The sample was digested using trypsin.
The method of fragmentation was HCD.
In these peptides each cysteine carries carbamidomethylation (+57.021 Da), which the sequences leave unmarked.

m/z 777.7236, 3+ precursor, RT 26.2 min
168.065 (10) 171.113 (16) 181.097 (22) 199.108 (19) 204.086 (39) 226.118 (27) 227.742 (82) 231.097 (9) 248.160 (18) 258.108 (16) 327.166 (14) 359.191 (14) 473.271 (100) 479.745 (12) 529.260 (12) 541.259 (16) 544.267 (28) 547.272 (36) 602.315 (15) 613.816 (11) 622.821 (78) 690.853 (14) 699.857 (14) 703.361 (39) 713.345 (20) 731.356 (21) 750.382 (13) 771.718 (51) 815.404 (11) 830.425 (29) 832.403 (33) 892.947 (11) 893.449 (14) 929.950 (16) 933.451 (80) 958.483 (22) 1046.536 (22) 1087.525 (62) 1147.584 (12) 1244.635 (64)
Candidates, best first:
1. KETSTPSVQEPTLTETEPQTK (99%)
Mods: none; Elemental formula: C98H163N25O40; Precursor error: +0.0 ppm; Bond coverage: 14 of 20; Observed mass: 2330.149 Da; Residues whose order the peaks leave open: K1-T3, S4-T5, P6-S7, P18-Q19, T20-K21
Annotation: 171.113 is int(TP-CO) | 181.097 is int(TP-H2O) | 199.108 is int(TP) | 226.118 is int(PQ) | 231.097 is int(ET) | 248.160 is y2 | 258.108 is int(QE) | 327.166 is int(PQT) | 359.191 is b3 | 473.271 is y4 | 479.745 is b9^2+ | 529.260 is b5-H2O | 541.259 is int(PSVQE) | 544.267 is b10^2+ | 547.272 is b5 | 602.315 is y5 | 613.816 is y11-H2O^2+ | 622.821 is y11^2+ | 690.853 is b13-H2O^2+ | 699.857 is b13^2+ | 703.361 is y6 | 713.345 is b7-H2O | 731.356 is b7 | 750.382 is b14^2+ | 771.718 is precursor-H2O^3+ | 830.425 is b8 | 832.403 is y7 | 892.947 is y16^2+ | 893.449 is y16^2+ isotope | 929.950 is b17^2+ | 933.451 is y8 | 958.483 is b9 | 1046.536 is y9 | 1087.525 is b10 | 1147.584 is y10 | 1244.635 is y11